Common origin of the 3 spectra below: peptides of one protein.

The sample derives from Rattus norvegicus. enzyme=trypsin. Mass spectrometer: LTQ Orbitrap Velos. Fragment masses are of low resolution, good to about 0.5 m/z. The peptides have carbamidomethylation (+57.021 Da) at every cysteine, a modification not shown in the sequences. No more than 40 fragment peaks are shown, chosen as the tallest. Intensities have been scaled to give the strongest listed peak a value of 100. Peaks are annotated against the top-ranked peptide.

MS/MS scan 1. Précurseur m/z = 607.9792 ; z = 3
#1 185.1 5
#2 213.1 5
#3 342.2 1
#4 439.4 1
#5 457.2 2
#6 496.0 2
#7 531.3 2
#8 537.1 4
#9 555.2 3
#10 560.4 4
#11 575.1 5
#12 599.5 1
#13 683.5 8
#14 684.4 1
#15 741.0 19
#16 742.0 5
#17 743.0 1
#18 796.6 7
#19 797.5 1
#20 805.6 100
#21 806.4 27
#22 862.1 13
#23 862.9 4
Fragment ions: 185.1: a2, 213.1: b2, 342.2: b3, 457.2: b4, 555.2: y4, 560.4: y9++, 575.1: y14+++, 683.5: y11++, 741.0: y12++, 796.6: y13-H2O++, 805.6: y13++, 862.1: y14++
Top hit: VLEDFVEIHGKHNER
Certainty: almost certain, 99%
Alternatives: -

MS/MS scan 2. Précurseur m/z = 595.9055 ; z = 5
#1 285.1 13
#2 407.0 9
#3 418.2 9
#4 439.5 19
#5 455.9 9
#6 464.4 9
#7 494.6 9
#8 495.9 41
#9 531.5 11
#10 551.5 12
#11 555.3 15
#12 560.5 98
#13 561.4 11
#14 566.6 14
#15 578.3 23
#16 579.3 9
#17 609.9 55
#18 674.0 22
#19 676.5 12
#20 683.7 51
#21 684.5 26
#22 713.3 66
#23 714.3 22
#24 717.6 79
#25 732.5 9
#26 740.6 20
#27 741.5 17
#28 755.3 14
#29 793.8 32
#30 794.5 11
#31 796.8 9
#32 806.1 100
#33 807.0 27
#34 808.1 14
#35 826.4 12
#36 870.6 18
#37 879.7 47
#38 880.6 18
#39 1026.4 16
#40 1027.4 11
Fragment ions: 285.1: b2, 418.2: y3, 439.5: y7++, 464.4: b8++, 494.6: y12+++, 495.9: y8++, 555.3: y4, 560.5: y9++, 609.9: y10++, 713.3: b6, 714.3: b6 isotope, 717.6: y18+++, 755.3: y19+++, 793.8: y20+++, 826.4: b7, 870.6: b15-H2O++, 879.7: b15++, 1026.4: b9, 1027.4: b9 isotope
Top hit: HFSPEDLTVKVLEDFVEIHGKHNER
Certainty: almost certain, 99%
Alternatives: -

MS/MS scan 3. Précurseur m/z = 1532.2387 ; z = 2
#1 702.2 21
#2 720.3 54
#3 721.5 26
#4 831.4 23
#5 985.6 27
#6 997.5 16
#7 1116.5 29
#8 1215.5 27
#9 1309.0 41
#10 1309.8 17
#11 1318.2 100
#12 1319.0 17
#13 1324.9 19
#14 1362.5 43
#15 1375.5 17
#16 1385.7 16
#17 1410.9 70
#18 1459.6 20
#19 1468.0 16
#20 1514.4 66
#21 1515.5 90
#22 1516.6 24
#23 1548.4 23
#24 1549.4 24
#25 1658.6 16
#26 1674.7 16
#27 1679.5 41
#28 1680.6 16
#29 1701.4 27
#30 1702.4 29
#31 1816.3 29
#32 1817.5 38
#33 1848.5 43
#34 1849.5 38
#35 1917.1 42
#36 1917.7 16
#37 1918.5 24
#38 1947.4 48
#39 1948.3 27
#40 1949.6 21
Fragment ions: 702.2: y7-H2O, 720.3: y7, 721.5: y7 isotope, 831.4: y8-NH3, 985.6: y9, 997.5: b10-H2O, 1116.5: y10, 1215.5: y11, 1318.2: y23++, 1324.9: b23++, 1362.5: y12, 1375.5: y24++, 1410.9: b25++, 1515.5: b14, 1516.6: b14 isotope, 1548.4: y13, 1549.4: y13 isotope, 1679.5: y14, 1680.6: y14 isotope, 1917.7: y16
Top hit: TVLDSGISELMTHMWFVMHQPHAGNPK
Certainty: almost certain, 99%
Alternatives: -

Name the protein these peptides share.
Alpha-crystallin A chain (Cryaa, P24623).

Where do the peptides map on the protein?
TVLDSGISELMTHMWFVMHQPHAGNPK (55-81), HFSPEDLTVKVLEDFVEIHGKHNER (102-126), VLEDFVEIHGKHNER (112-126).

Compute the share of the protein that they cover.
Sequence coverage is 27% (52 of 196 residues).